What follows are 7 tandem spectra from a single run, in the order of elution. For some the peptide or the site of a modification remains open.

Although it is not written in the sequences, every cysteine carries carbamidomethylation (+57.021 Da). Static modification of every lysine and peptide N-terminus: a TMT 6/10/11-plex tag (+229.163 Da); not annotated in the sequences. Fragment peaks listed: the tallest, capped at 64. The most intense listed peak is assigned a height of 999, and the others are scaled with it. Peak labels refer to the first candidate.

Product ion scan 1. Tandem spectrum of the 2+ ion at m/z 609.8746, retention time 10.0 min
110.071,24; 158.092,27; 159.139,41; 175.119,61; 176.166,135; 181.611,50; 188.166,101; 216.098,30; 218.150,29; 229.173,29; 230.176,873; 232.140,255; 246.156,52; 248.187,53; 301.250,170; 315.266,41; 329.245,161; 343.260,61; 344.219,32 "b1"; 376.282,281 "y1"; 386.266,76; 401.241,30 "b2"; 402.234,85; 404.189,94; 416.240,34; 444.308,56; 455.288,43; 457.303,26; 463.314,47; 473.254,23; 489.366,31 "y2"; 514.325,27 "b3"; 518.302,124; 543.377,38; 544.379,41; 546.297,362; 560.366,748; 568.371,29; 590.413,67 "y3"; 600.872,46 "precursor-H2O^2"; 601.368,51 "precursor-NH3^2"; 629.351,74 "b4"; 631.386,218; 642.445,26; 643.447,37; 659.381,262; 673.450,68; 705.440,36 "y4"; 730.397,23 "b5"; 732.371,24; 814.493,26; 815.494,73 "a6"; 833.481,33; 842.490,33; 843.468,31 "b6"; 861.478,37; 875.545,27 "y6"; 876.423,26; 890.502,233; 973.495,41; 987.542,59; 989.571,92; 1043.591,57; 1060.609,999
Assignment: NGIDTLK
Confidence: 0.80

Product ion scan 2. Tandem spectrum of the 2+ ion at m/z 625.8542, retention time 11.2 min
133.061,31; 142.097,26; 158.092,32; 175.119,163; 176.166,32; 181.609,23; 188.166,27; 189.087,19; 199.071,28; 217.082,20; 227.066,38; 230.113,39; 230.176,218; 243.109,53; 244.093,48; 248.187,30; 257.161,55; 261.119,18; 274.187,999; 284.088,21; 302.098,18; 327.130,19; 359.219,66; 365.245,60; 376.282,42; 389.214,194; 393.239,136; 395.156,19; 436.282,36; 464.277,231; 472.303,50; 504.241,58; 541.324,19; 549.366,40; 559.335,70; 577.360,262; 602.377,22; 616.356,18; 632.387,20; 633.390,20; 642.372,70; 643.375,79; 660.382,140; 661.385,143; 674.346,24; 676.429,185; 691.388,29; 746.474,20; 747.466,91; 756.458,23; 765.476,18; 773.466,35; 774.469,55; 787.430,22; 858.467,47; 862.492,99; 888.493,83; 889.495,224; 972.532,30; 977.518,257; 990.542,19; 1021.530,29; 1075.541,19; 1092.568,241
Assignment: unknown

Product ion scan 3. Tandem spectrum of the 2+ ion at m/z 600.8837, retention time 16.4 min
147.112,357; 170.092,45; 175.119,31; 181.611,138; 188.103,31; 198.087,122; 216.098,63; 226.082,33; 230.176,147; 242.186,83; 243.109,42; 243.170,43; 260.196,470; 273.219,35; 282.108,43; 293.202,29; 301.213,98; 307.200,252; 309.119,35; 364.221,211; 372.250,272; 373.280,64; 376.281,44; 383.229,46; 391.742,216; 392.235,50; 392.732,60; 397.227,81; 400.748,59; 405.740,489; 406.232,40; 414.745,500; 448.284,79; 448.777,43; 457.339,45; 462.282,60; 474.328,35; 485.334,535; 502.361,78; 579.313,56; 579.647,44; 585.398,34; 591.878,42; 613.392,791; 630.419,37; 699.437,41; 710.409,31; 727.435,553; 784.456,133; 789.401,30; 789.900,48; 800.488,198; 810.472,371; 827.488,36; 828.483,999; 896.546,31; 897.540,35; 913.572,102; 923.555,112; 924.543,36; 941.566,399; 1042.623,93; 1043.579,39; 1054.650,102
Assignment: unknown

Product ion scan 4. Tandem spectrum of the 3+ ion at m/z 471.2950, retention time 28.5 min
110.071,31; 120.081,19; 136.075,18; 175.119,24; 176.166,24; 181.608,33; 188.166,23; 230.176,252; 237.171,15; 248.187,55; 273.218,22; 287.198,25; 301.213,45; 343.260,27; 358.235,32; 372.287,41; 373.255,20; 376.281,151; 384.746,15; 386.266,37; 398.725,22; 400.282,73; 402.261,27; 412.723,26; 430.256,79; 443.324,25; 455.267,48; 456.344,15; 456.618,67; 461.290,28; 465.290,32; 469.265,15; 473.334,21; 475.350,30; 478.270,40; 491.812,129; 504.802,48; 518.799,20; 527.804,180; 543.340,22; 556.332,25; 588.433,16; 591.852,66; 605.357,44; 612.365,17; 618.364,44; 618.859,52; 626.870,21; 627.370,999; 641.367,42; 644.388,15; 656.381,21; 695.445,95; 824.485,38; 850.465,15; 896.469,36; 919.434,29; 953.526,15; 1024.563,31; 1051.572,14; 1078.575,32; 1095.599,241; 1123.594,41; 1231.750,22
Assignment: unknown

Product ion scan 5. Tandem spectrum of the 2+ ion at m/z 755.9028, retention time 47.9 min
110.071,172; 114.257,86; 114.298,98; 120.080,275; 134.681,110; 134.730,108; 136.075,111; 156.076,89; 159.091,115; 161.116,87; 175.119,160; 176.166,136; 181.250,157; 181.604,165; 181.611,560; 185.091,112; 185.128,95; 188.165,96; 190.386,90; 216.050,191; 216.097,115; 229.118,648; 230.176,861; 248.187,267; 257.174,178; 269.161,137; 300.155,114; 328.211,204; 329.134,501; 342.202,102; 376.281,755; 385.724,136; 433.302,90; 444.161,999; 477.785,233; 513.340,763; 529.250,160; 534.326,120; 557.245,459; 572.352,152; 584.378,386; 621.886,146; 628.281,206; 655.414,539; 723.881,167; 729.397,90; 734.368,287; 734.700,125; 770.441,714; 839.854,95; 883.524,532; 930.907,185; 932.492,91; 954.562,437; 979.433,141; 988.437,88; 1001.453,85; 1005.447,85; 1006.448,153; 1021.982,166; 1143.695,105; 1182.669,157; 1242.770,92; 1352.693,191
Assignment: not identified

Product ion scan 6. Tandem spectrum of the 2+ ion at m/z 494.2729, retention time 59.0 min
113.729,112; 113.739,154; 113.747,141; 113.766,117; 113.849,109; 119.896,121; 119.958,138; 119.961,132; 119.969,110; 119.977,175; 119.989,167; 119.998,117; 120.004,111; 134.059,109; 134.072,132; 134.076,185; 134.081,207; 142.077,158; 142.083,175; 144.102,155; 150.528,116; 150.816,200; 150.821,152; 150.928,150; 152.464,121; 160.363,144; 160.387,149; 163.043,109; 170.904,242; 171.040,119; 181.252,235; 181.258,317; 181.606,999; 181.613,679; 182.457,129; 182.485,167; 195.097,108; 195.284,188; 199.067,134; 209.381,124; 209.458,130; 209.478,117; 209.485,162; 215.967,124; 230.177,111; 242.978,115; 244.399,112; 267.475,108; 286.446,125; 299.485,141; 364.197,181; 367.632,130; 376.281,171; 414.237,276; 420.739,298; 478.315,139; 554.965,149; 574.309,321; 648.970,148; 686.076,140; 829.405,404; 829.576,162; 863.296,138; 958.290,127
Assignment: no peptide assigned

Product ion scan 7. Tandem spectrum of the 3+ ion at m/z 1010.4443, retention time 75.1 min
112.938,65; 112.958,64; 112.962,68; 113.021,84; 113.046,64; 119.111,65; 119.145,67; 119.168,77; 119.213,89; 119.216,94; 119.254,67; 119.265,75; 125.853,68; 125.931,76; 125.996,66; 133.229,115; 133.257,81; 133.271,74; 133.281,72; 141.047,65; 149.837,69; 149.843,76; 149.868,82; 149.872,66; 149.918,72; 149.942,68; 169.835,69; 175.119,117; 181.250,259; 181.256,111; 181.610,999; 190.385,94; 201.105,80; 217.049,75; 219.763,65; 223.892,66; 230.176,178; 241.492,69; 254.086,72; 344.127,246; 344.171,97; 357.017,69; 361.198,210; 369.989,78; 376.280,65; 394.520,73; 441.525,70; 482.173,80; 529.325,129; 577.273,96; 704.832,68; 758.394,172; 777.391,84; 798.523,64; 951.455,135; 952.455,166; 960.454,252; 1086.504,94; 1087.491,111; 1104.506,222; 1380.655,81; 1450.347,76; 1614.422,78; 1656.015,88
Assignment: unidentified
Part of the spectrum fits: LADNDSDGSPMDSDGEELSSSISEWR/3 at m/z 1010.11, with 175.119: y1, 361.198: y2, 577.273: y4, 777.391: y6, 951.455: y8, 960.454: b7, 1104.506: b9

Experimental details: The sample comes from Escherichia coli. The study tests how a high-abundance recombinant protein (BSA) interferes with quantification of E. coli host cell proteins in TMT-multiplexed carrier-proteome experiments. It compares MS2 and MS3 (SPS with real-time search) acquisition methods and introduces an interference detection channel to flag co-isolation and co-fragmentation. Recorded for this sample: strain: DH5-alpha; material: cell lysate digest; medium: LB broth. Protein digestion was performed with trypsin. The spectra come from Orbitrap Fusion, and fragmentation was by HCD.